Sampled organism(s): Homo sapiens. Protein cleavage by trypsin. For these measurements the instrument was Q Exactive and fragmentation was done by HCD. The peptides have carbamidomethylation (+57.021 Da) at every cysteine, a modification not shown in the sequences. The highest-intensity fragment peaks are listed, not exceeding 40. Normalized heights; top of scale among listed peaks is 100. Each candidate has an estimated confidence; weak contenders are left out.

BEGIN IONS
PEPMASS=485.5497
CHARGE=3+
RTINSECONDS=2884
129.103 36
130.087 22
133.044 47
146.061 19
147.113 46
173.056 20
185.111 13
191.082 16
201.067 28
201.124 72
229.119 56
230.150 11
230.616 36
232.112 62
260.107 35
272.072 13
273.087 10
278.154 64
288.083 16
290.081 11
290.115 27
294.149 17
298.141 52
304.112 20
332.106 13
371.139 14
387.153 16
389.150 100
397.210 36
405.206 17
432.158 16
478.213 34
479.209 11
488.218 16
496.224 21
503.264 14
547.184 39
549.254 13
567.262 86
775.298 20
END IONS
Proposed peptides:
1. VECVGDDIAW[Dioxidation]MK (fairly high)
Modified residues: dioxidation on W10
Elemental formula: C61H95N15O22S2
Calculated mass: 1453.6218 Da
Share of listed intensity explained: 71%
Bond coverage: 8 of 11
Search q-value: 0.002
From protein: Phosphoenolpyruvate carboxykinase, cytosolic [GTP] (PCK1, P35558)
Organism: Homo sapiens
Measured neutral mass: 1453.627 Da
Residues whose order the peaks leave open: V1-E2, G5-D7
Explained peaks: y1-18 = 129.103, y1-17 = 130.087, Imm-C(cam) = 133.044, y1 = 147.113, internal-GD = 173.056, a2 = 201.124, b2 = 229.119, internal-CV-28 = 232.112, internal-CV = 260.107, internal-EC-18 = 272.072, y2 = 278.154, internal-GDD = 288.083, internal-EC = 290.081, internal-AW[Dioxidation] = 290.115, b3-18 = 371.139, internal-VGDD = 387.153, b3 = 389.150, internal-CVGD = 432.158, y3-18 = 478.213, b4 = 488.218, y3 = 496.224, y4-18 = 549.254, y4 = 567.262, b7 = 775.298